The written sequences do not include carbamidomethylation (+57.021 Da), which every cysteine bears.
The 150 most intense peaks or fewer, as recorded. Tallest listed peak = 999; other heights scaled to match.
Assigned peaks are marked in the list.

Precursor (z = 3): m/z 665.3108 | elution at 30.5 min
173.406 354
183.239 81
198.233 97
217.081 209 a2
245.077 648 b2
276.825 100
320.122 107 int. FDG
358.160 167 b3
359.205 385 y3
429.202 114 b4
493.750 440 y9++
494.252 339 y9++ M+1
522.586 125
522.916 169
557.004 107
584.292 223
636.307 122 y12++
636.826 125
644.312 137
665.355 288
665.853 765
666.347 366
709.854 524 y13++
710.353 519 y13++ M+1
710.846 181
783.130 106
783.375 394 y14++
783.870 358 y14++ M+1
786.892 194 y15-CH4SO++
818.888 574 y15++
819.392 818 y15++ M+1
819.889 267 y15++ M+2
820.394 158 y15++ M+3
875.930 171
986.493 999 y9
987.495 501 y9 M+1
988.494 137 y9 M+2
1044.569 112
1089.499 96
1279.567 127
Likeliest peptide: DEIAM(+15.99)FDGIPSAEKDPSR, probable, 90%
Mods: oxidation on M5; Molecular formula: C84H132N22O32S; Monoisotopic mass: 1992.9099 Da; Mass error: +0.4 ppm; From protein: Crotonyl-CoA reductase (ccr, A0A0D8FTF6); Order taken from the database: D1-E2, D7-I9, P10-D15, P16-R18

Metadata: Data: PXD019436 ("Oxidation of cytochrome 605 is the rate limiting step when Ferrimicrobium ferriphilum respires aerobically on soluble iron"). Organism of origin: Ferrimicrobium acidiphilum DSM 19497. Proteolysis: trypsin. How were the spectra acquired? On Orbitrap Fusion, using HCD.